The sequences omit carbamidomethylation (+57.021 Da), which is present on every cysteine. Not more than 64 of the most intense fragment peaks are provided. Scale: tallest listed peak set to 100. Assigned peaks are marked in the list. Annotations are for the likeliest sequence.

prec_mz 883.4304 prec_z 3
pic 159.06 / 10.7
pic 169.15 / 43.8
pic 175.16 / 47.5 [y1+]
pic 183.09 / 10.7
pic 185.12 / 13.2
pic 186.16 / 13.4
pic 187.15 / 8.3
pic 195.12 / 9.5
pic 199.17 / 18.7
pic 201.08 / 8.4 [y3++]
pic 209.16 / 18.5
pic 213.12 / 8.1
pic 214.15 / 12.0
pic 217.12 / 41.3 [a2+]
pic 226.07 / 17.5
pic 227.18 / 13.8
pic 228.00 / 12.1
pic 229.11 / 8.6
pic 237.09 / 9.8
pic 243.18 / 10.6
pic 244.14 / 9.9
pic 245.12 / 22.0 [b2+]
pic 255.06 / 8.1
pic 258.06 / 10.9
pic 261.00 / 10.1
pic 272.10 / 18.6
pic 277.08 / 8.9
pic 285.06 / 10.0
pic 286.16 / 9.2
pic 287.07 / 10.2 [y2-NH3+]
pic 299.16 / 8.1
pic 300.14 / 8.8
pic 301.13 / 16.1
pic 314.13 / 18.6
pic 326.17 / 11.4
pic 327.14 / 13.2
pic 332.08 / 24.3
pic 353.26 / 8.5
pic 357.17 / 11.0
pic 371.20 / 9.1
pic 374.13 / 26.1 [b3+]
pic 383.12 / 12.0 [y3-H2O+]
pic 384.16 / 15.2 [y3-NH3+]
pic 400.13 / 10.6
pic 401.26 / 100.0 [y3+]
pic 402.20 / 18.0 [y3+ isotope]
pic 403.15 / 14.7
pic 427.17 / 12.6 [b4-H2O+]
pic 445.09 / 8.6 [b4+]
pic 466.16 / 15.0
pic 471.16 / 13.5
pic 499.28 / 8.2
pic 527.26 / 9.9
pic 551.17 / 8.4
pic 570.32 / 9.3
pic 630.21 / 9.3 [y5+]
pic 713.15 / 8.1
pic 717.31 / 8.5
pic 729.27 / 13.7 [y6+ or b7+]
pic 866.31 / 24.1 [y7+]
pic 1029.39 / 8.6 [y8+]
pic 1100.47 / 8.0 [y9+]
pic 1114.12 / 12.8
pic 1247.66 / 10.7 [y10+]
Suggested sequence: LMEAAVNKESGATVFAYHVNDPER
Estimated confidence: 90%
PTMs: none
Chemical formula: C115H178N32O38S
Calculated monoisotopic mass: 2647.2701 Da
Mass error: -0.3 ppm
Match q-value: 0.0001
From protein: Glucose-1-phosphate thymidylyltransferase 1 (rfbA, P37744)
Organism: Escherichia coli
Observed mass: 2647.269 Da
Order not shown by the fragments: L1-M2, A5-V14, H18-V19, N20-D21, P22-E23

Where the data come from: The biological source of the sample is Escherichia coli. Experimental condition: material: cells. The enzyme used for digestion was trypsin. MS used: Orbitrap Fusion Lumos. The fragment scans are low resolution (about ±0.5 m/z).